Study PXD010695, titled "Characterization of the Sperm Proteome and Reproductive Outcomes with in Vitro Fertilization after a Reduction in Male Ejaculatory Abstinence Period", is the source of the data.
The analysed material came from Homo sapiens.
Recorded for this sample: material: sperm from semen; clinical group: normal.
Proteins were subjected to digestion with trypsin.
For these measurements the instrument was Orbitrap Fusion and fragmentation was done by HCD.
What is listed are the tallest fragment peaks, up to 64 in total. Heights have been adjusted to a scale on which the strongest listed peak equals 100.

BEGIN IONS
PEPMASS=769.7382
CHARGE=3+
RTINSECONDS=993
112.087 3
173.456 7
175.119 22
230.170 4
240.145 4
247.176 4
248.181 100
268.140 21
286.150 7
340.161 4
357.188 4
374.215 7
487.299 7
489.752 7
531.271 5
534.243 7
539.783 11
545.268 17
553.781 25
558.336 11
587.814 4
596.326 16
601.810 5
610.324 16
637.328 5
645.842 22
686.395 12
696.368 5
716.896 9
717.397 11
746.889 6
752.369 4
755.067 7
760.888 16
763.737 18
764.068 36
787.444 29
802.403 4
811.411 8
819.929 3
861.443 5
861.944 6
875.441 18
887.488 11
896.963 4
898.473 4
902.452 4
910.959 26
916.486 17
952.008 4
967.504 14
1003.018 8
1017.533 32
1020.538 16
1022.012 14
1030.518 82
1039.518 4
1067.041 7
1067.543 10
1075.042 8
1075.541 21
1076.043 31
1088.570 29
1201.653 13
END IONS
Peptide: [+229.1629]-QRHESQ[-17.0265]QLATETQALAQR, 0.35; [+229.1629]-Q[-17.0265]RHESQQLATETQALAQR, 0.35
Measured neutral mass: 2306.193 Da
Identified fragments (top candidate): 112.087: imm(R-NH3) | 175.119: y1 | 230.170: tag ion | 286.150: y2-NH3 | 357.188: y3-NH3 | 374.215: y3 | 487.299: y4 | 489.752: b6^2 | 545.268: b7-NH3^2 | 553.781: b7^2 | 558.336: y5 | 601.810: b8-NH3^2 | 610.324: b8^2 | 637.328: b9-NH3^2 | 645.842: b9^2 | 686.395: y6 | 696.368: b10^2 | 752.369: b11-NH3^2 | 760.888: b11^2 | 763.737: parent-H2O^3 | 764.068: parent-NH3^3 | 787.444: y7 | 802.403: b12-H2O^2 | 811.411: b12^2 | 875.441: b13^2 | 898.473: y8-H2O | 902.452: b14-NH3^2 | 910.959: b14^2 | 916.486: y8 | 967.504: b15^2 | 1003.018: b16^2 | 1017.533: y9 | 1067.041: b17^2 | 1067.543: b17^2 iso1 | 1088.570: y10 | 1201.653: y11